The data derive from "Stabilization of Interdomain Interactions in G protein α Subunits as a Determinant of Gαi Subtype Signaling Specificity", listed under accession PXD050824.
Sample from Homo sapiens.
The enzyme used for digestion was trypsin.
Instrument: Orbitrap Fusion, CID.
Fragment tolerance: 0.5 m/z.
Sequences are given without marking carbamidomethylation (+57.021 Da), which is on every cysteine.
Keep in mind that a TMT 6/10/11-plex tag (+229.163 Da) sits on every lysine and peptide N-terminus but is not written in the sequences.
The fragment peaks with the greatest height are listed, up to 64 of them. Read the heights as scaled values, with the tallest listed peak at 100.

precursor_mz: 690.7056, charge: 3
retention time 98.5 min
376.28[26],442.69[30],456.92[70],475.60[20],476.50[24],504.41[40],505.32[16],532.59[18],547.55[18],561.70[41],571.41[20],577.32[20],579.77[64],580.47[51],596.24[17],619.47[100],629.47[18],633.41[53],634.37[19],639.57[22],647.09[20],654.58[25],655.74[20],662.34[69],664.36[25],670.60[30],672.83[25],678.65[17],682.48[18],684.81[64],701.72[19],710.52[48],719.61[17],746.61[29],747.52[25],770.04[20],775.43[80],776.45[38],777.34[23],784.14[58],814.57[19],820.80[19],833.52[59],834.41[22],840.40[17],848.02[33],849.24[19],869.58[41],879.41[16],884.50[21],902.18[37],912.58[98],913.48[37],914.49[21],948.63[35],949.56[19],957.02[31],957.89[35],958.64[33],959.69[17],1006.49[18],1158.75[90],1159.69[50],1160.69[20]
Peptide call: GSGACLHPLDSLEQK
Certainty: 0.99
Precursor error: -1.5 ppm; Share of listed intensity explained: 58%; Cleavages seen: 10 of 14; Protein: EF-hand calcium-binding domain-containing protein 4B (CRACR2A, Q9BSW2); Position in protein: 25-39; Protein's organism: Homo sapiens; Measured neutral mass: 2069.095 Da
Fragment matches:
| m/z | ion |
|---|---|
| 376.28 | y1 |
| 504.41 | y2 |
| 633.41 | y3 |
| 746.61 | y4 |
| 833.52 | y5 |
| 948.63 | y6 |
| 1158.75 | y8 |
| 579.77 | y8^2 |
| 820.80 | y12^2 |
| 662.34 | b5 |
| 775.43 | b6 |
| 912.58 | b7 |
| 456.92 | b7^2 |
| 561.70 | b9^2 |
| 619.47 | b10^2 |
| 719.61 | b12^2 |
| 784.14 | b13^2 |
| 848.02 | b14^2 |
| 639.57 | y9-H2O^2 |
| 684.81 | parent-H2O^3 |
| 634.37 | y3 13C |
| 776.45 | b6 13C |
| 834.41 | y5 13C |
| 913.48 | b7 13C |
| 949.56 | y6 13C |
| 1159.69 | y8 13C |